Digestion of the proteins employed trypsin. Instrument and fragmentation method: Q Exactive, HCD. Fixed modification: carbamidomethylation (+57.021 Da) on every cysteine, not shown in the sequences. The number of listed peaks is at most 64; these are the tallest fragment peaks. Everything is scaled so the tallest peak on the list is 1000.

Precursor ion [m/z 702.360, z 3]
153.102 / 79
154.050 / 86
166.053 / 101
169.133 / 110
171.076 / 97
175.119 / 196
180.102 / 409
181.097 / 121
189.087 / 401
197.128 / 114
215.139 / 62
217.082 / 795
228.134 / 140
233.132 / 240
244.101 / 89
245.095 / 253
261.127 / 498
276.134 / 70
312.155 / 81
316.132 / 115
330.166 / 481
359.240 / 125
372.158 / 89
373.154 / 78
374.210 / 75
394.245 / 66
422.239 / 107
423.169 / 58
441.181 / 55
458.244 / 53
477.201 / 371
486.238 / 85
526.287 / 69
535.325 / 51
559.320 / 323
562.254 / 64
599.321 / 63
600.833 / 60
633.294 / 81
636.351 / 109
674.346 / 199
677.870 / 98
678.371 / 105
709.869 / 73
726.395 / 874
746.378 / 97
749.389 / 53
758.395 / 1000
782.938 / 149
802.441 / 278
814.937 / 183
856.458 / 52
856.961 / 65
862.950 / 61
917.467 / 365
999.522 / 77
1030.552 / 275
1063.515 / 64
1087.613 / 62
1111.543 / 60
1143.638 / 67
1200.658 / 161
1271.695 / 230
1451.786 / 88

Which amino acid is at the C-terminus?
Arginine, written R.

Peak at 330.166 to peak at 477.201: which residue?
Gap of 147.035 observed, consistent with residue mass 147.035 for methionine (M) with oxidation.

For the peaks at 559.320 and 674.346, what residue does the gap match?
A gap of 115.026 fits aspartate (D), residue mass 115.027.

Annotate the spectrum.
758.40 is y14^2+, 726.40 is y14-CH4SO^2+, 217.08 is b2, 261.13 is int. LM[+15.9949], 330.17 is b3, 189.09 is a2, 477.20 is b4, 917.47 is y8, 559.32 is y5, 802.44 is y7, 1030.55 is y9, 245.10 is int. PM[+15.9949], 233.13 is int. LM[+15.9949]-CO, 1271.70 is y12, 674.35 is y6, 175.12 is y1, 814.94 is y15^2+, 1200.66 is y11, 782.94 is y15-CH4SO^2+, 359.24 is y3, 316.13 is int. PM[+15.9949]A, 636.35 is y12^2+, 678.37 is y13-CH4SO^2+ 13C, 677.87 is y13-CH4SO^2+, 1451.79 is y14-CH4SO, 486.24 is int. PM[+15.9949]AGL, 312.16 is b3-H2O, 373.15 is int. PM[+15.9949]AG, 374.21 is int. LM[+15.9949]I, 709.87 is y13^2+, 526.29 is b5-CH4SO, 1143.64 is y10, 599.32 is int. PM[+15.9949]AGLI, 600.83 is y11^2+, 749.39 is y14-H2O^2+

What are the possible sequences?
* SELM[+15.9949]IPM[+15.9949]AGLIDKDAELAR [99%]

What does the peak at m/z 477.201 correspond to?
Peak at m/z 477.201, assigned b4: the first 4 residues (SELM), charge 1+.

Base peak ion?
m/z 758.395 represents y14^2+, namely the last 14 residues (PMAGLIDKDAELAR), charge 2+.

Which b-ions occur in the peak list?
b2, b3 and b4.

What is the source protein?
Valine--tRNA ligase (valS, B6EMT0), residues 875 to 893.